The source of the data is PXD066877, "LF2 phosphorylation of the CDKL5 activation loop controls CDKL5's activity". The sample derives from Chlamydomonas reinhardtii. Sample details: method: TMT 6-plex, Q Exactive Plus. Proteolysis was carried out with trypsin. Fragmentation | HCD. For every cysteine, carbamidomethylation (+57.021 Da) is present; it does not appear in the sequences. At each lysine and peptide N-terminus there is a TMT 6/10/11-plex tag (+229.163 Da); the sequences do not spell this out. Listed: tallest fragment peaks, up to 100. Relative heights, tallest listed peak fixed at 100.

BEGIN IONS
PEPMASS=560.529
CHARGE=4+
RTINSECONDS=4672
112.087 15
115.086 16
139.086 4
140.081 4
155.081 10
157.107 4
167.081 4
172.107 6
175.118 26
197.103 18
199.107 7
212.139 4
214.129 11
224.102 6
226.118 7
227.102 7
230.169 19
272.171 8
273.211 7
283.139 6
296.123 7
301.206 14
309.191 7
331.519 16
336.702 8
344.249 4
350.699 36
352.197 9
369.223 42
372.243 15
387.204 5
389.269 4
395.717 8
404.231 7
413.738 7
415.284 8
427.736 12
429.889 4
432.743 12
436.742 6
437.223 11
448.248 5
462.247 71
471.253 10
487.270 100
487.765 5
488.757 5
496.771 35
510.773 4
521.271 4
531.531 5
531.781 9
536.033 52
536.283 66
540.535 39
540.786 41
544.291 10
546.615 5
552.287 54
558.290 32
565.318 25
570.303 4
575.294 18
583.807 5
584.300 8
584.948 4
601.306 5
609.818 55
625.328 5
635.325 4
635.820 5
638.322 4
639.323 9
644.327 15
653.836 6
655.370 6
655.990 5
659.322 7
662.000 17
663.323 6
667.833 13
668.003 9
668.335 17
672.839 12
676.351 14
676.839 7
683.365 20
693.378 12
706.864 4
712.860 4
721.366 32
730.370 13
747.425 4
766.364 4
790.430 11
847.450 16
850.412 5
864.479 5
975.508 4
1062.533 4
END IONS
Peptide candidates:
1. AADGRPGS[Phospho]PEQGPQGRPPR	99%
Modifications: phosphorylation on S8; Backbone bonds with an ion: 13 of 18; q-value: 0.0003; Observed mass: 2238.087 Da
Labelled peaks:
mz,ion
175.118,y(1)
272.171,y(2)
369.223,y(3)
404.231,y(7) 2+
864.479,y(8)
432.743,y(8) 2+
496.771,y(9) 2+
331.519,y(9) 3+
609.818,y(11) 2+
584.948,y(16) 3+
301.206,b(1)
372.243,b(2)
487.270,b(3)
544.291,b(4)
350.699,b(5) 2+
427.736,b(7) 2+
157.107,y(1)-H2O
352.197,y(3)-NH3
565.318,y(5)-NH3
693.378,y(6)-NH3
790.430,y(7)-NH3
395.717,y(7)-NH3 2+
847.450,y(8)-NH3
975.508,y(9)-NH3
552.287,y(10)-H2O 2+
601.306,y(11)-NH3 2+
644.327,y(12)-H3PO4 2+
672.839,y(13)-H3PO4 2+
721.366,y(14)-H3PO4 2+
683.365,b(5)-NH3
462.247,b(8)-H3PO4 2+
510.773,b(9)-H3PO4 2+
575.294,b(10)-H3PO4 2+
639.323,b(11)-H3PO4 2+
667.833,b(12)-H3PO4 2+
273.211,a(1)
344.249,a(2)
536.033,parent-H3PO4 4+
155.081,PG internal
199.107,PE-CO internal
214.129,GR internal
226.118,PQ internal
227.102,PE internal
283.139,QGP internal
112.087,imm R-NH3
230.169,cleaved tag
536.283,parent-H3PO4 4+ M+1
668.335,b(12)-H3PO4 2+ M+1